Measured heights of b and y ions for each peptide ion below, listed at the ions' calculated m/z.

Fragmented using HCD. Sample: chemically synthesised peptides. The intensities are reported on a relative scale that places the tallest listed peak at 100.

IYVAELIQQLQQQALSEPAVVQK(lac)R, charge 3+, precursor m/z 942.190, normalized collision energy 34
1525.833; I=4 "y13"
1397.775; I=6 "y12"
1269.716; I=19 "y11"
1198.679; I=22 "y10"
1085.595; I=50 "y9"
998.563; I=13 "y8"
930.529; I=6 "b8"
869.520; I=100 "y7"
802.471; I=11 "b7"
772.468; I=8 "y6"
701.430; I=15 "y5"
689.387; I=18 "b6"
602.362; I=18 "y4"
576.303; I=16 "b5"
503.294; I=10 "y3"
435.264; I=16 "y7²⁺"
376.223; I=9 "b3"
375.235; I=5 "y2"
277.155; I=18 "b2"
175.119; I=79 "y1"

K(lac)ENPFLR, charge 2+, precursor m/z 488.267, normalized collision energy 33
801.414; I=1 "b6"
775.410; I=53 "y6"
646.367; I=100 "y5"
541.262; I=1 "b4"
532.324; I=86 "y4"
444.209; I=16 "b3"
435.271; I=6 "y3"
330.166; I=20 "b2"
288.203; I=9 "y2"
266.666; I=3 "y4²⁺"
175.119; I=25 "y1"

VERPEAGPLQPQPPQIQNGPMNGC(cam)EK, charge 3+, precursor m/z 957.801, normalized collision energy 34
1569.715; I=34 "y14"
1472.662; I=15 "y13"
1302.680; I=61 "b12"
1247.551; I=8 "y11"
1134.467; I=9 "y10"
1077.569; I=82 "b10"
1006.408; I=11 "y9"
949.510; I=14 "b9"
892.365; I=21 "y8"
835.344; I=8 "y7"
785.361; I=100 "y14²⁺"
739.373; I=26 "b7"
736.835; I=9 "y13²⁺"
611.315; I=6 "b5"
607.250; I=7 "y5"
539.288; I=7 "b10²⁺"
493.208; I=9 "y4"
418.717; I=15 "b8²⁺"
385.219; I=5 "b3"
276.155; I=8 "y2"
147.113; I=15 "y1"

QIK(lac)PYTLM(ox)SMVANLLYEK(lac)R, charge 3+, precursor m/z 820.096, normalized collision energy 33
1177.658; I=57 "y9"
1078.589; I=71 "y8"
1007.552; I=39 "y7"
803.430; I=29 "b6"
780.425; I=53 "y5"
667.341; I=37 "y4"
575.794; I=26 "b9²⁺"
532.278; I=42 "b8²⁺"
504.280; I=25 "y7²⁺"
504.278; I=25 "y3"
442.266; I=46 "b3"
242.150; I=17 "b2"
175.119; I=100 "y1"

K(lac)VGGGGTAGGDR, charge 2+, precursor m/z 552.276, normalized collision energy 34
903.428; I=24 "y11"
804.359; I=100 "y10"
690.317; I=39 "y8"
576.274; I=39 "y6"
475.226; I=36 "y5"
404.189; I=12 "y4"
175.119; I=64 "y1"

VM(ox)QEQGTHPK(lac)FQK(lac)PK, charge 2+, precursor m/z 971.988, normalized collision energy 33
1311.706; I=12 "y10"
1224.568; I=3 "b10"
1153.636; I=10 "y8"
1016.578; I=65 "y7"
927.399; I=13 "b8"
919.525; I=7 "y6"
848.936; I=3 "y13²⁺"
719.409; I=14 "y5"
656.356; I=3 "y10²⁺"
572.340; I=8 "y4"
504.212; I=8 "b4"
444.282; I=32 "y3"
375.170; I=13 "b3"
247.111; I=22 "b2"
244.166; I=100 "y2"
147.113; I=15 "y1"

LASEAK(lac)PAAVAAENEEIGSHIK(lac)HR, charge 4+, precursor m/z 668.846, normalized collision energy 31
1391.703; I=1 "y11"
1152.626; I=2 "b12"
1148.617; I=10 "y9"
1081.589; I=1 "b11"
1019.574; I=8 "y8"
1001.011; I=41 "y18²⁺"
916.966; I=14 "y16²⁺"
911.483; I=41 "b9"
906.490; I=48 "y7"
881.448; I=58 "y15²⁺"
849.469; I=4 "y6"
840.446; I=2 "b8"
833.422; I=15 "b23³⁺"
831.913; I=100 "y14²⁺"
796.395; I=74 "y13²⁺"
762.881; I=3 "b15²⁺"
762.437; I=1 "y5"
760.876; I=23 "y12²⁺"
696.355; I=24 "y11²⁺"
672.356; I=30 "b6"
639.333; I=23 "y10²⁺"
625.378; I=22 "y4"
574.812; I=18 "y9²⁺"
512.294; I=24 "y3"
510.291; I=3 "y8²⁺"
505.779; I=10 "b10²⁺"
472.240; I=14 "b5"
456.245; I=17 "b9²⁺"
453.749; I=12 "y7²⁺"
420.727; I=23 "b8²⁺"
401.203; I=18 "b4"
385.208; I=18 "b7²⁺"
381.722; I=5 "y5²⁺"
336.682; I=14 "b6²⁺"
313.193; I=1 "y4²⁺"
312.178; I=28 "y2"
272.160; I=17 "b3"
185.128; I=26 "b2"
175.119; I=61 "y1"

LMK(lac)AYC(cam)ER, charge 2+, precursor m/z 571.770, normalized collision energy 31
679.348; I=3 "b5"
516.285; I=16 "b4"
464.192; I=1 "y3"
445.248; I=100 "b3"
304.162; I=27 "y2"
245.132; I=53 "b2"
175.119; I=82 "y1"

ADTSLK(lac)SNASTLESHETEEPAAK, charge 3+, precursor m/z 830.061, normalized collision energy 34
1599.750; I=7 "y15"
1528.713; I=15 "y14"
1441.681; I=13 "y13"
1340.633; I=28 "y12"
1227.549; I=31 "y11"
1100.498; I=12 "b20²⁺"
1098.506; I=42 "y10"
1011.474; I=25 "y9"
1000.974; I=39 "y18²⁺"
900.916; I=57 "y17²⁺"
874.415; I=30 "y8"
857.400; I=16 "y16²⁺"
800.378; I=16 "y15²⁺"
764.860; I=10 "y14²⁺"
745.373; I=24 "y7"
721.344; I=13 "y13²⁺"
614.278; I=6 "y11²⁺"
515.282; I=24 "y5"
506.241; I=9 "y9²⁺"
488.235; I=9 "b5"
386.240; I=100 "y4"
375.151; I=10 "b4"
289.187; I=9 "y3"
288.119; I=20 "b3"
258.145; I=9 "y5²⁺"
218.150; I=38 "y2"
187.071; I=32 "b2"
147.113; I=23 "y1"

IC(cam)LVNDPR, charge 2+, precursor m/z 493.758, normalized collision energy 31
873.425; I=13 "y7"
715.344; I=2 "b6"
713.394; I=29 "y6"
600.317; I=13 "b5"
600.310; I=13 "y5"
501.242; I=6 "y4"
486.274; I=2 "b4"
437.216; I=2 "y7²⁺"
387.206; I=13 "b3"
387.199; I=13 "y3"
357.201; I=1 "y6²⁺"
274.122; I=32 "b2"
272.172; I=100 "y2"
175.119; I=9 "y1"

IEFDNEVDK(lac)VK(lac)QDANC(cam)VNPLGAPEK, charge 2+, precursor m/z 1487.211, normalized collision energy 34
825.446; I=26 "y8"
748.315; I=21 "b6"
711.404; I=97 "y7"
614.351; I=12 "y6"
501.267; I=42 "y5"
444.245; I=12 "y4"
373.208; I=100 "y3"
243.134; I=15 "b2"
147.113; I=11 "y1"

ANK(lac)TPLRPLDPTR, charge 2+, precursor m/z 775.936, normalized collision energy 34
1376.753; I=1 "b12"
1178.653; I=82 "b10"
1064.621; I=1 "y9"
1063.626; I=1 "b9"
854.484; I=1 "y7"
853.489; I=3 "b7"
698.383; I=4 "y6"
532.814; I=1 "y9²⁺"
488.246; I=1 "y4"
487.251; I=2 "b4"
386.203; I=5 "b3"
373.219; I=100 "y3"
186.087; I=2 "b2"
175.119; I=16 "y1"

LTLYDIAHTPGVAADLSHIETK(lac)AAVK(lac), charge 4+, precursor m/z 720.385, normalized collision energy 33
1850.986; I=6 "y17"
1597.843; I=4 "y14"
1526.806; I=6 "y13"
1455.769; I=7 "y12"
1340.742; I=5 "y11"
1227.658; I=18 "y10"
1210.129; I=6 "b22²⁺"
1194.624; I=3 "y22²⁺"
1182.615; I=2 "b11"
1140.626; I=19 "y9"
1080.568; I=11 "y20²⁺"
1045.050; I=17 "y19²⁺"
1028.541; I=2 "b9"
1003.567; I=35 "y8"
976.520; I=37 "y18²⁺"
927.493; I=11 "b8"
925.997; I=100 "y17²⁺"
922.483; I=14 "y25³⁺"
890.483; I=41 "y7"
888.801; I=21 "y24³⁺"
877.470; I=14 "y16²⁺"
851.106; I=27 "y23³⁺"
848.959; I=4 "y15²⁺"
799.425; I=19 "y14²⁺"
796.752; I=11 "y22³⁺"
763.907; I=11 "y13²⁺"
758.409; I=5 "y21³⁺"
728.388; I=6 "y12²⁺"
697.036; I=4 "y19³⁺"
670.875; I=15 "y11²⁺"
617.667; I=6 "y17³⁺"
614.333; I=8 "y10²⁺"
606.313; I=4 "b5"
570.817; I=19 "y9²⁺"
460.277; I=3 "y4"
328.223; I=3 "b3"
215.139; I=57 "b2"
110.071; I=23 "y1²⁺"